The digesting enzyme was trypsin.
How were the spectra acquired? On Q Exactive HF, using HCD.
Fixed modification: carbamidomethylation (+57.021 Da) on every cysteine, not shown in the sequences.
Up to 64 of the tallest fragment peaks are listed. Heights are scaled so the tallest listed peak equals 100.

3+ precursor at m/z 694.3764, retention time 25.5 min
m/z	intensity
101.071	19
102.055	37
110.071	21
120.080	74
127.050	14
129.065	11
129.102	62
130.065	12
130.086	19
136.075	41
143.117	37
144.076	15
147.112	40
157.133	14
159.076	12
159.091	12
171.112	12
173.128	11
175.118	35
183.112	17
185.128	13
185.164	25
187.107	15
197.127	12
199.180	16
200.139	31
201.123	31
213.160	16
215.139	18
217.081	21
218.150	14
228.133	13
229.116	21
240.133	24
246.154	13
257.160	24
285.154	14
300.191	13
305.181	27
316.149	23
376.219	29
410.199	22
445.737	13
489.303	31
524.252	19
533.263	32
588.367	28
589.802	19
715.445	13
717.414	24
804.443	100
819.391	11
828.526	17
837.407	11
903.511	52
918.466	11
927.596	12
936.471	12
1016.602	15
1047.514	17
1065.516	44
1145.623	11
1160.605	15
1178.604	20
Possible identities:
1) EKIEHEAVEIVSEVLASAK (prob. 99%)
PTMs: none; Elemental formula: C91H153N23O32; Error: +1.0 ppm; Intensity explained: 71%; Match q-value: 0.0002; Measured neutral mass: 2080.107 Da; Residues the ladder does not order: E1-A7
Marked peaks:
y8	804.443
y1-18	129.102
y9	903.511
b9	1065.516
y1	147.112
internal AV-28	143.117
a1	102.055
b9^2+	533.263
y2-18	200.139
y2-17	201.123
y5	489.303
y4	376.219
y6	588.367
y3	305.181
internal IV-28	185.164
y7	717.414
b2-18	240.133
internal VSE	316.149
b7-18^2+	410.199
internal VE	229.116
H immonium	110.071
internal SE	217.081
b10	1178.604
b9-18^2+	524.252
y1-17	130.086
b10^2+	589.802
b9-18	1047.514
internal IV	213.160
b10-18	1160.605
internal VS	187.107
y10	1016.602
y2	218.150
internal LA-28	157.133
internal LA	185.128
internal IVS	300.191
internal AV	171.112
internal AS	159.076
b8	936.471
b7	837.407
b7-18	819.391
b8-18	918.466
y11	1145.623